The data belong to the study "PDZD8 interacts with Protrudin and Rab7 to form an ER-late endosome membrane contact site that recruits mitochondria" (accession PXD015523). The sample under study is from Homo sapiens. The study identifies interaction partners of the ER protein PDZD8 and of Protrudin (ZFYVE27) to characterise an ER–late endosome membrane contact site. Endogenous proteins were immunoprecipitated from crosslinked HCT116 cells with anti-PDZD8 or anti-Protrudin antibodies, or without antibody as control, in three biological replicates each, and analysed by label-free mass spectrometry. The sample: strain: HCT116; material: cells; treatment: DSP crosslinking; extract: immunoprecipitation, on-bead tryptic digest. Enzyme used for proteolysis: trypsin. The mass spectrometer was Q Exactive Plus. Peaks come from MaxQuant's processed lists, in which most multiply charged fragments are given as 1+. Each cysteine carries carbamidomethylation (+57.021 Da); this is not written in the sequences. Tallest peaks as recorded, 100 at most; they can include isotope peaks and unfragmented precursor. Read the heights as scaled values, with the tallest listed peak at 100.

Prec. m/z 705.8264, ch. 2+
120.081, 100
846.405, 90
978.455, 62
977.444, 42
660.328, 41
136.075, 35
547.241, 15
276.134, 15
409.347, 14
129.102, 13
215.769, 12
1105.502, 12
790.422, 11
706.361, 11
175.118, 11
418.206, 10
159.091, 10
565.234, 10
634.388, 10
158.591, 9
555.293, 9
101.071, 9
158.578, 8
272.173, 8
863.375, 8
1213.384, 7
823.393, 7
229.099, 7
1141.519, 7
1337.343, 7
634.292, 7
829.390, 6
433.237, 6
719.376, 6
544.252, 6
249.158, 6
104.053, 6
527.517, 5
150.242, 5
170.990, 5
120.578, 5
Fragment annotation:
120.081,immonium F
846.405,y(6)
977.444,y(7)
660.328,y(5)
547.241,y(4)
276.134,int. FQ
1105.502,y(8)
175.118,y(1)
418.206,y(3)
159.091,immonium W
565.234,b(5)
101.071,immonium Q
829.390,y(6)-NH3
544.252,y(8)-H2O 2+
104.053,immonium M
Interpretation: TGFQMWLEENR, 0.99
Modified residues: none
Elemental formula: C62H91N17O19S
Monoisotopic mass: 1409.6398 Da
Intensity explained: 57%
Bond coverage: 7 of 10
From protein: WD repeat and HMG-box DNA-binding protein 1 (WDHD1, O75717)
Residues: 1020-1030
Order taken from the database: T1-F3, E9-N10